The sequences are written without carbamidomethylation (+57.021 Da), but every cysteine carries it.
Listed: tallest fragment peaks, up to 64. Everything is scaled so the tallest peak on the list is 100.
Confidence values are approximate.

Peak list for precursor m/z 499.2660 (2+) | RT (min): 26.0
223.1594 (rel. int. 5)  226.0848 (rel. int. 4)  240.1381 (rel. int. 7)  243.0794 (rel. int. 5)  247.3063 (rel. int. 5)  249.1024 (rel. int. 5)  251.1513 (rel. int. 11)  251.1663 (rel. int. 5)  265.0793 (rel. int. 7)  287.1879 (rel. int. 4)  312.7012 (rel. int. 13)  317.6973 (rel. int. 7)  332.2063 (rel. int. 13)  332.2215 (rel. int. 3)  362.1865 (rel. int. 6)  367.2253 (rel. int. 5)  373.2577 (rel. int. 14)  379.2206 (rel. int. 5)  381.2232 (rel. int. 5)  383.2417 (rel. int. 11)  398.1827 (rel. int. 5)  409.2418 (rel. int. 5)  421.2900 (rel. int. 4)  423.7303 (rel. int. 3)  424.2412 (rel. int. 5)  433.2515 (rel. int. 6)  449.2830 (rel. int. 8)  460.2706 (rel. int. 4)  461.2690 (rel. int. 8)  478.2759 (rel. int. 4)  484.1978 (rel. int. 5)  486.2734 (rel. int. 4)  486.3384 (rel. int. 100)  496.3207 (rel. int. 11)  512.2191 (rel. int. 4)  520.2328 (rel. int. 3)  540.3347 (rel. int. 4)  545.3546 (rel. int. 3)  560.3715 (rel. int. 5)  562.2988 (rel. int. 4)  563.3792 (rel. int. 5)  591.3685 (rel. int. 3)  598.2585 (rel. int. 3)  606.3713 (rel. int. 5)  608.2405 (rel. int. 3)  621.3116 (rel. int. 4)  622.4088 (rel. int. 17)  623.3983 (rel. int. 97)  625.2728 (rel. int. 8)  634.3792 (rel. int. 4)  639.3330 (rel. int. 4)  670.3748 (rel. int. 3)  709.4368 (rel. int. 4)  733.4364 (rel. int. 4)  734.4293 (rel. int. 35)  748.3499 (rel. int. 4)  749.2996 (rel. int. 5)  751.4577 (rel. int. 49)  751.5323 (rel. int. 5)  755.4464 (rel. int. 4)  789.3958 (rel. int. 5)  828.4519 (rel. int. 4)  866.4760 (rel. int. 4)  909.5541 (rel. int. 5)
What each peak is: 373.26 = y3, 486.34 = y4, 623.40 = y5, 751.46 = y6, 625.27 = b5, 606.37 = y5-NH3, 734.43 = y6-NH3, 608.24 = b5-NH3, 251.15 = int. HL, 478.28 = int. QHLV
Suggested sequence: DMQHLVVR
Match probability: 98%
Could also be: none
PTMs: none | Elemental formula: C42H72N14O12S | Calculated monoisotopic mass: 996.5175 Da | Cleavages seen: 4 of 7 | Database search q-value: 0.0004 | Observed mass: 996.517 Da | Residues the ladder does not order: D1-M2, V6-R8

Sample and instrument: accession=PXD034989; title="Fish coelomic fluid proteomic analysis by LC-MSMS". Proteolysis: trypsin. Spectra from timsTOF Pro.